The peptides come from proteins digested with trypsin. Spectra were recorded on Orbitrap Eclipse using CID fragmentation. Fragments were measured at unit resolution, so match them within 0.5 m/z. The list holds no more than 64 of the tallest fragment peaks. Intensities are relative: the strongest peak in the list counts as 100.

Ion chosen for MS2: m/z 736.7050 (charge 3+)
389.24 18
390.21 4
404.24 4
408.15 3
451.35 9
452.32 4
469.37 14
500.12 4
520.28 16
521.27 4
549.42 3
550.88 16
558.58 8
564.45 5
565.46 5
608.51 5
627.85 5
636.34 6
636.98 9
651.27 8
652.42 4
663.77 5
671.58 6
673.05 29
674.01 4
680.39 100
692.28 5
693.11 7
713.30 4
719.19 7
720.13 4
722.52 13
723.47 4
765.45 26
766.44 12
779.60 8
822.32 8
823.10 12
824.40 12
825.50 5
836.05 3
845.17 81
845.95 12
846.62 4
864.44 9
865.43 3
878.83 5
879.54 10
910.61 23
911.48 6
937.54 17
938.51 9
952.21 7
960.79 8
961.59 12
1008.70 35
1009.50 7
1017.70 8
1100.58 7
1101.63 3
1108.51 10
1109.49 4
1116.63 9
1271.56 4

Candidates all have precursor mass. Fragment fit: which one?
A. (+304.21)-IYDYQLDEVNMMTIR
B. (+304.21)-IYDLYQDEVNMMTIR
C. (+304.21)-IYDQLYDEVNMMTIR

C.

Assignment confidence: 0.99
Interpreted peaks: 389.24 (y3+); 520.28 (y4+); 651.27 (y5+); 765.45 (y6+); 864.44 (y7+); 1108.51 (y9+); 1271.56 (y10+); 636.34 (y10++); 824.40 (b4+); 937.54 (b5+); 469.37 (b5++); 1100.58 (b6+); 550.88 (b6++); 608.51 (b7++); 673.05 (b8++); 722.52 (b9++); 779.60 (b10++); 845.17 (b11++); 910.61 (b12++); 960.79 (b13++); 1008.70 (b14-H2O++); 521.27 (y4+ iso1); 652.42 (y5+ iso1); 766.44 (y6+ iso1); 825.50 (b4+ iso1); 865.43 (y7+ iso1); 938.51 (b5+ iso1); 1101.63 (b6+ iso1); 1109.49 (y9+ iso1)